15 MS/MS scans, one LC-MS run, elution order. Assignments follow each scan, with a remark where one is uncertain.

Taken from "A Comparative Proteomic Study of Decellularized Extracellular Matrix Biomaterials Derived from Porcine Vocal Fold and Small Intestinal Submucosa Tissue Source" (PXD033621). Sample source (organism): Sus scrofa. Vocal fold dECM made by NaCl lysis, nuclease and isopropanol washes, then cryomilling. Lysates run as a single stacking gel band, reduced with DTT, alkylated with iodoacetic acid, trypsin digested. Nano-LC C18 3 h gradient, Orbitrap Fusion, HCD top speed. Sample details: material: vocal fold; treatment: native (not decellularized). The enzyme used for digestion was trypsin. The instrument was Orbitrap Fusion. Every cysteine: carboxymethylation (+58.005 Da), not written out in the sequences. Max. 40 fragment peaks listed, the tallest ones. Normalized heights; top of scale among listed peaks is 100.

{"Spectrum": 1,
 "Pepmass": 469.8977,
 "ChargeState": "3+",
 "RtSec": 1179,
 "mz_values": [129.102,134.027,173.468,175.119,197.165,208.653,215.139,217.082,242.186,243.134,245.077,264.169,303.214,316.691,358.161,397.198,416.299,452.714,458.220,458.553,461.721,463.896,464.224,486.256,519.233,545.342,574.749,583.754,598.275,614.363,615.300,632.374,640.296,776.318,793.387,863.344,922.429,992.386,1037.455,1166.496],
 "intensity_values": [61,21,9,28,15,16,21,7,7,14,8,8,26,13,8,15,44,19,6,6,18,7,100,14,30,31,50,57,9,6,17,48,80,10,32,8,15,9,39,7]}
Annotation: y1 +R 175.12, y2 +K 303.21, y3 +L 416.30, y3++ 208.65, y4 +E 545.34, y5 +S 632.37, y5++ 316.69, y6 +C 793.39, y6++ 397.20, y7 +E 922.43, y7++ 461.72, y8 +D 1037.46, y8++ 519.23, y9 +E 1166.50, y9++ 583.75, y10++ +L 640.30, b2 +KL 242.19, b4 +ED 486.26, b5 +E 615.30, b6 +C 776.32, b7 +S 863.34, b8 +E 992.39, y4-H2O++ 264.17, y5-H2O 614.36, y7-H2O++ 452.71, y9-H2O++ 574.75, b5-NH3 598.28, prec-H2O+++ 463.90, prec-NH3+++ 464.22, LE-CO internal 215.14, SE internal 217.08, LE internal 243.13, ED internal 245.08, LED internal 358.16
Match: KLEDECSELKR
Est. probability: 99%
Runners-up: n/a
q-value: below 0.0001; Precursor neutral mass: 1406.671 Da

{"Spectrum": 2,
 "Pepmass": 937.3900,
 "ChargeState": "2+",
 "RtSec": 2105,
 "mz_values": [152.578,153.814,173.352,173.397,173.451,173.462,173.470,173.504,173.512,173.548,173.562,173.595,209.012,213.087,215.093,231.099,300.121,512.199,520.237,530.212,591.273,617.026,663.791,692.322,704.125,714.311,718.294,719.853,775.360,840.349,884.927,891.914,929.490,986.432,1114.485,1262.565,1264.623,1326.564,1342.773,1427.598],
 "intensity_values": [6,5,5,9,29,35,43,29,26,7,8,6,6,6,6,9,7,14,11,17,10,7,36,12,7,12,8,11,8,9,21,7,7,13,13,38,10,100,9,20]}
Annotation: y4 520.24, y5 +A 591.27, y6 +T 692.32, y8 +FM[Oxidation] 986.43, y9 +Q 1114.49, y11 +PD 1326.56, y11++ 663.79, y12 +T 1427.60, y12++ 714.31, y7-CH4SO 775.36, y11-CH4SO 1262.57, b3-H2O 300.12, b5-H2O 530.21
Match: ESTETPDQFM[Oxidation]TADETR
Est. probability: 90%
Runners-up: n/a
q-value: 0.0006; Precursor neutral mass: 1872.765 Da

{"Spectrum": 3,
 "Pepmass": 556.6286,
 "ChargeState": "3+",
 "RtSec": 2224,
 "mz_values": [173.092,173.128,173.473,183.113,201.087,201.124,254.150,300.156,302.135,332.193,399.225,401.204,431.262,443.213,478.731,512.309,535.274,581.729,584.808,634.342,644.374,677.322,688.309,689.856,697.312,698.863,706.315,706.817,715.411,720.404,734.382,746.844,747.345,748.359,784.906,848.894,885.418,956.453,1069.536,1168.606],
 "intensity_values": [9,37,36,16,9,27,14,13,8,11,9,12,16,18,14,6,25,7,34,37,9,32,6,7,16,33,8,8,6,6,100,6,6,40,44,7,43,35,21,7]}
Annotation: y7 677.32, y8 +A 748.36, y9 +H 885.42, y9++ 443.21, y10 +A 956.45, y10++ 478.73, y11 +L 1069.54, y11++ 535.27, y12 +V 1168.61, y12++ 584.81, y13++ +V 634.34, y15++ +AE 734.38, y16++ +T 784.91, b2 +VT 201.12, b4 +AE 401.20, b15++ 698.86, b2-H2O 183.11, b3-H2O 254.15, b15-H2O++ 689.86, a2 173.13, TA internal 173.09, AE internal 201.09, AEV internal 300.16, TAE internal 302.14, AEVV internal 399.23
Match: VTAEVVLAHAGSSSSPR
Est. probability: 99%
Runners-up: n/a
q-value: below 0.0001; Precursor neutral mass: 1666.864 Da

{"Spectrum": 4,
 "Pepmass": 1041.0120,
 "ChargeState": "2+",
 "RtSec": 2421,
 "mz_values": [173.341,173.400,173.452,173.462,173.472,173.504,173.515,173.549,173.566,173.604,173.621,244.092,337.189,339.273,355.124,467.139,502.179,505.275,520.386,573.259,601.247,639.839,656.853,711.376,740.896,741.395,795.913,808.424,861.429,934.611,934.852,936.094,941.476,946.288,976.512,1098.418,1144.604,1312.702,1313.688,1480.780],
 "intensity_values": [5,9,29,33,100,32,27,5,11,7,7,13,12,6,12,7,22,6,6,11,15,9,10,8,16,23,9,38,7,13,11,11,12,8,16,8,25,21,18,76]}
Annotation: y7 711.38, y8 +P 808.42, y10 +PA 976.51, y12 +PA 1144.60, y14 +PA 1312.70, y14++ 656.85, y16 +PA 1480.78, y16++ 740.90, b4 502.18, b5 +V 601.25, b3-H2O 355.12, PAPA internal 337.19, PAPAPA internal 505.28, y16++ 13C 741.40
Match: EENEVPAPAPAPAPPPGEPSK
Est. probability: 90%
Runners-up: n/a
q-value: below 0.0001; Precursor neutral mass: 2080.009 Da

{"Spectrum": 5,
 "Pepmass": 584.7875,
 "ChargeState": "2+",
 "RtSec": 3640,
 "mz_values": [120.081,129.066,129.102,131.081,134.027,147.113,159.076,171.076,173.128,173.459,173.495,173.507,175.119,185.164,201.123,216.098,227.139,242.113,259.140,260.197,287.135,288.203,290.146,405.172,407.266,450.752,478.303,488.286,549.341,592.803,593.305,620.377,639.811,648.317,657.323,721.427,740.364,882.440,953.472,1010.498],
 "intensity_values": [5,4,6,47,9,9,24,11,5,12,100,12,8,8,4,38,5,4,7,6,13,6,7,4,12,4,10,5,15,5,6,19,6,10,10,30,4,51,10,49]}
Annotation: y1 +K 147.11, y2 +L 260.20, y3 +F 407.27, y4 +A 478.30, y5 +A 549.34, y6 +A 620.38, y7 +T 721.43, y8 +C 882.44, y9 +A 953.47, y10 +G 1010.50, b2 +SA 159.08, b3 +G 216.10, b4 +A 287.14, y1-H2O 129.10, a2 131.08, a4 259.14, AG internal 129.07, Imm-F 120.08
Match: SAGACTAAAFLK
Est. probability: 99%
Runners-up: n/a
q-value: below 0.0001; Precursor neutral mass: 1167.560 Da

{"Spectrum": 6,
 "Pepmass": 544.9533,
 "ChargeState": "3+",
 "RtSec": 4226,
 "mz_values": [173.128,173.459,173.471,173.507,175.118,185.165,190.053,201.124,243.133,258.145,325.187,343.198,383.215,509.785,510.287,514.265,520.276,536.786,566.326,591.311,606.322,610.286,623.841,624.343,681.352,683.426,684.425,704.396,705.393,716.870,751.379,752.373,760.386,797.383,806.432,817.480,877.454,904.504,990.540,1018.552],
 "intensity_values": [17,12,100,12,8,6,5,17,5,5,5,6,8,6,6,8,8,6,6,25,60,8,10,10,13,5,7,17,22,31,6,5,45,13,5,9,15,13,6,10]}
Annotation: y1 +R 175.12, y3 +AH 383.22, y4 +H 520.28, y5 +A 591.31, y6 +I 704.40, y7 +L 817.48, y8 +S 904.50, y9 +N 1018.55, y9++ 509.79, y10++ +L 566.33, y11++ +D 623.84, y12++ +D 681.35, y13++ +A 716.87, y14++ +S 760.39, b2 +LS 201.12, y14-H2O++ 751.38, a2 173.13, y9++ 13C 510.29, y11++ 13C 624.34
Match: LSADDLNSLIAHAHR
Est. probability: 99%
Runners-up: n/a
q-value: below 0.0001; Precursor neutral mass: 1631.838 Da

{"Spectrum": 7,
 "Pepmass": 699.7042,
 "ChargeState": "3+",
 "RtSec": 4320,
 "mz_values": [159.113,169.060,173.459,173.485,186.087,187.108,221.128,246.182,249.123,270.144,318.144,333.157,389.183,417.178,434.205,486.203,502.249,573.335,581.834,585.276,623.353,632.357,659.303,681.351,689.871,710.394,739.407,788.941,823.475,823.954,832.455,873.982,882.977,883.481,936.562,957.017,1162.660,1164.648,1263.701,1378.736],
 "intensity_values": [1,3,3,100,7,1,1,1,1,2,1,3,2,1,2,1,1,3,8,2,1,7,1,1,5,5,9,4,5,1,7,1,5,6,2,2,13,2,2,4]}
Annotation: y2 +VK 246.18, y5 +AQQ 573.34, y6 +H 710.39, y7 +I 823.48, y8 +I 936.56, y10 +PE 1162.66, y10++ 581.83, y11 +T 1263.70, y11++ 632.36, y12 +D 1378.74, y12++ 689.87, y13++ +V 739.41, y14++ +V 788.94, y15++ +S 832.46, y16++ +T 882.98, b2 +AN 186.09, b3 +F 333.16, b4 +T 434.21, y11-H2O++ 623.35, y12-NH3++ 681.35, y16-H2O++ 873.98, b2-NH3 169.06, b4-NH3 417.18, SV-CO internal 159.11, SV internal 187.11, FT-CO internal 221.13, FT internal 249.12, y16++ 13C 883.48
Match: ANFTSVVDTPEIIHAQQVK
Est. probability: 99%
Runners-up: n/a
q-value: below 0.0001; Precursor neutral mass: 2096.091 Da

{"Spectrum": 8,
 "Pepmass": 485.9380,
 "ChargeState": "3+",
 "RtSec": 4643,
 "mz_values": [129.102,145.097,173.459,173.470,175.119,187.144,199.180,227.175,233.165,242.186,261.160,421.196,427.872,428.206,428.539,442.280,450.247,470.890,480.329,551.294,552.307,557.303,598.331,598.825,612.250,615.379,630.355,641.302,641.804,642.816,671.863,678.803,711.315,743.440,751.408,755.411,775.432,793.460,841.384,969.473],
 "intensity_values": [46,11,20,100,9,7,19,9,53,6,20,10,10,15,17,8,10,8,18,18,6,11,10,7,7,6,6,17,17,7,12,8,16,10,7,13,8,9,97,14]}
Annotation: y1 +R 175.12, y7 841.38, y7++ 421.20, y8 +K 969.47, y10++ +II 598.33, y11++ +F 671.86, b2 +LF 261.16, a2 233.17
Match: LFIIKPSGFYDR
Est. probability: 90%
Runners-up: n/a
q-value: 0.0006; Protein's organism: Sus scrofa; Precursor neutral mass: 1454.792 Da

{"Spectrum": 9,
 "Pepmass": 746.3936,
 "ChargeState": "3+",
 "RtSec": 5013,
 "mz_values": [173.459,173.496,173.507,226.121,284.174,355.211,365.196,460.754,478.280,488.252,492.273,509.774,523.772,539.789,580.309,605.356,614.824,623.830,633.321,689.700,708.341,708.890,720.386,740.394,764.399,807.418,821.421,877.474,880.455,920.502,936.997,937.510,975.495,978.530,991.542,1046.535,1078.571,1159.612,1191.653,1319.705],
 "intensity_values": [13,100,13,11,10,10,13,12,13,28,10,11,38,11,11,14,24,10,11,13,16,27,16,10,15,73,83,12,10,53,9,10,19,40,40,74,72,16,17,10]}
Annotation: y2 +HK 284.17, y3 +A 355.21, y4 +H 492.27, y5 +L 605.36, y6 +D 720.39, y7 +S 807.42, y8 +L 920.50, y8++ 460.75, y9 +A 991.54, y10 +S 1078.57, y10++ 539.79, y11 +L 1191.65, y13 +GA 1319.71, y14++ +P 708.89, y17++ +DDL 880.46, y18++ +L 937.00, y20+++ +GH 689.70, b4 365.20, b5 +L 478.28, b7 +DD 708.34, b8 +L 821.42, b10 +PG 975.50, b10++ 488.25, b11 +A 1046.54, b11++ 523.77, b12 +L 1159.61, b12++ 580.31, b13++ +S 623.83, b13-H2O++ 614.82, prec-H2O+++ 740.39, PGA internal 226.12
Match: AVGHLDDLPGALSALSDLHAHK
Est. probability: 99%
Runners-up: n/a
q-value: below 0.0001; Precursor neutral mass: 2236.159 Da

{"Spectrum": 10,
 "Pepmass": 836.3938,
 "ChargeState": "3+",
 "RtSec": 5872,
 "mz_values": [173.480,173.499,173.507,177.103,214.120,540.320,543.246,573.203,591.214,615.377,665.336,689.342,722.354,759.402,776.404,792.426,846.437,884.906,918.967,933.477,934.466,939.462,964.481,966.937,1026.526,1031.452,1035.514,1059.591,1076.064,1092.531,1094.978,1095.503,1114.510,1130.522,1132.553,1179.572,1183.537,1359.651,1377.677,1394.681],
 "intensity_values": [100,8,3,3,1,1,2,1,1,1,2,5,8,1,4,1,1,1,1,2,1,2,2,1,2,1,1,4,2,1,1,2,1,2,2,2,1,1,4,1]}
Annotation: y7 665.34, y8 +G 722.35, y10 +EI 964.48, y11 +A 1035.51, y12 +G 1092.53, y13 +S 1179.57, y15 +PT 1377.68, y15++ 689.34, b6 591.21, b11 1130.52, y15-H2O 1359.65, b6-H2O 573.20
Match: GSDCGIVNVNIPTSGAEIGGAFGGEK
Est. probability: 90%
Runners-up: n/a
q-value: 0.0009; Precursor neutral mass: 2506.160 Da

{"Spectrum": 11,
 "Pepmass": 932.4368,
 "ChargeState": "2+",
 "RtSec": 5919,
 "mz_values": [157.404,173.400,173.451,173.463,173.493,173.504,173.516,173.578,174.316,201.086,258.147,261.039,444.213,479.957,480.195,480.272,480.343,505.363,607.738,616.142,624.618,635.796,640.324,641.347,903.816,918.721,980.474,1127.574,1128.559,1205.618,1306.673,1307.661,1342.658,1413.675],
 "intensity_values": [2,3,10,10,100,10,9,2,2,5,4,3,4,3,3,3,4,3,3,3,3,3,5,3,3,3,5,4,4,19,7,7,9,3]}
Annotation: y8 980.47, y9 +F 1127.57, y11 +SQ 1342.66, y12 +A 1413.68, b2 +EA 201.09
Match: EAYSASQFDEFETVLK
Est. probability: 90%
Runners-up: n/a
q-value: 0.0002; Precursor neutral mass: 1862.859 Da

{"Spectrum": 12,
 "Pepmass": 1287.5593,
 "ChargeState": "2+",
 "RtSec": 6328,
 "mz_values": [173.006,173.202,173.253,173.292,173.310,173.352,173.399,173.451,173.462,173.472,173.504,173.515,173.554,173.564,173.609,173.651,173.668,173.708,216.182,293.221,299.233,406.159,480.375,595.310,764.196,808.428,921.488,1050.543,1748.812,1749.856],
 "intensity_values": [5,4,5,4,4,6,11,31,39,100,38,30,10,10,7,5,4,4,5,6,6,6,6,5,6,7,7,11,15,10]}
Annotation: y9 1050.54, y15 1748.81, b3 +EEF 406.16
Match: EEFASTCPDDEEIELAYEQVAK
Est. probability: 60%
Runners-up: n/a
Precursor neutral mass: 2573.104 Da

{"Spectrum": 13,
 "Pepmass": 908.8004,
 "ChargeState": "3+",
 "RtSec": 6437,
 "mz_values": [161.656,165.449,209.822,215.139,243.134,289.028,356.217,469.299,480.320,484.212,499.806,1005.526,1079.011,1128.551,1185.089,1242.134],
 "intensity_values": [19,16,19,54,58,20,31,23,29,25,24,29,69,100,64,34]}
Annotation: y8 1005.53, y18++ 1079.01, y19++ +V 1128.55, y20++ +L 1185.09, b2 +EI 243.13, b3 +I 356.22, b4 +L 469.30, a2 215.14
Match: EIILVDDASTEEYLKEPLEQYVK
Est. probability: 60%
Runners-up: n/a
Precursor neutral mass: 2723.379 Da

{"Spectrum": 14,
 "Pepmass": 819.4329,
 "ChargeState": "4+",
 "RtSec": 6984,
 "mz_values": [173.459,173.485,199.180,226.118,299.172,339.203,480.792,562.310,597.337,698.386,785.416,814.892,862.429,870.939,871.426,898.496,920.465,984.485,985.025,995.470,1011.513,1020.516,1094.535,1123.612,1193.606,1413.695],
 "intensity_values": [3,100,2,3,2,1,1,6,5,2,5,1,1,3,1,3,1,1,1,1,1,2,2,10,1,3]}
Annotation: y5 597.34, y5++ 299.17, y6 +T 698.39, y7 +S 785.42, y8 +I 898.50, y10 +PQ 1123.61, y10++ 562.31, b17++ 870.94, b18++ +V 920.47, b19++ +Q 984.49, b17-NH3++ 862.43, b20-NH3++ 1011.51, LPQ internal 339.20
Match: CTATNAAGTTQSHVLLLVQALPQISTPPEVR
Est. probability: 90%
Runners-up: n/a
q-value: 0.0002; Precursor neutral mass: 3273.702 Da

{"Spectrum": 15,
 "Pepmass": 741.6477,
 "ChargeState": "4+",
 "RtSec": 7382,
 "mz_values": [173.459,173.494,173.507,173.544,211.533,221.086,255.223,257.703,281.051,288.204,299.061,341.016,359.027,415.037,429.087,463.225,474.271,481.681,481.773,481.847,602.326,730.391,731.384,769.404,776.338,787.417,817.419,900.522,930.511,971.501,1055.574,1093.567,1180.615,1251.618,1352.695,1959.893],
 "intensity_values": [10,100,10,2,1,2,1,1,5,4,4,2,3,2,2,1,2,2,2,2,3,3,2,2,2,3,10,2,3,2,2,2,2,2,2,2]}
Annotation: y2 +LR 288.20, y4 +AD 474.27, y5 +Q 602.33, y6 +Q 730.39, y7 +S 817.42, y8 +L 930.51, y9 +Y 1093.57, y10 +S 1180.62, y11 +A 1251.62, y12 +T 1352.70, b7 787.42, b8 +L 900.52, b7-H2O 769.40, b10-NH3 1055.57
Match: LSKEETVLATVQALQTASYLSQQADLR
Est. probability: 90%
Runners-up: n/a
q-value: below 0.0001; Precursor neutral mass: 2962.562 Da